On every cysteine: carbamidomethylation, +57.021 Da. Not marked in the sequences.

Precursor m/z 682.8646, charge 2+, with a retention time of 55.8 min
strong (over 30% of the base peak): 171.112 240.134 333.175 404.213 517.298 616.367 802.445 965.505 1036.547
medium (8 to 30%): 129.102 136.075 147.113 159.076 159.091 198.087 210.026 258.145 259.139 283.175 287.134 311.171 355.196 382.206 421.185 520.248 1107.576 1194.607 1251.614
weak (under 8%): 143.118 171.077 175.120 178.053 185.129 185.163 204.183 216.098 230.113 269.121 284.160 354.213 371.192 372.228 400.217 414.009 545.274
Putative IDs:
#1 LGSAAYWVLAGEK	99%
Modified residues: none
Calculated mass: 1363.7136 Da
Intensity explained: 85%
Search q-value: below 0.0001
Species: Amycolatopsis mediterranei
Residues whose order the peaks leave open: L1-G2, G11-E12
Peak assignments: y1-H2O at 129.102, immonium Y at 136.075, a2 at 143.118, y1 at 147.113, int. SA at 159.076, immonium W at 159.091, b2 at 171.112, int. LA at 185.129, int. GSA-H2O at 198.087, int. GSA at 216.098, int. SAA at 230.113, b3-H2O at 240.134, b3 at 258.145, int. GSAA at 287.134, b4-H2O at 311.171, y3 at 333.175, int. LAGE at 371.192, b5-H2O at 382.206, b5 at 400.217, y4 at 404.213, int. AYW at 421.185, y5 at 517.298, b6-H2O at 545.274, y6 at 616.367, y7 at 802.445, y8 at 965.505, y9 at 1036.547, y10 at 1107.576, y11 at 1194.607

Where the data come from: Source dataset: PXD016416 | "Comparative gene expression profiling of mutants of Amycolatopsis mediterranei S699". Sample source (organism): Amycolatopsis mediterranei S699. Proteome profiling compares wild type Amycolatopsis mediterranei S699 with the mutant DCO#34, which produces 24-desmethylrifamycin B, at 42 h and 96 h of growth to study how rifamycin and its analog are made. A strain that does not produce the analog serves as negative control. Experimental condition: material: cells. Digestion enzyme: trypsin. Measured on Q Exactive.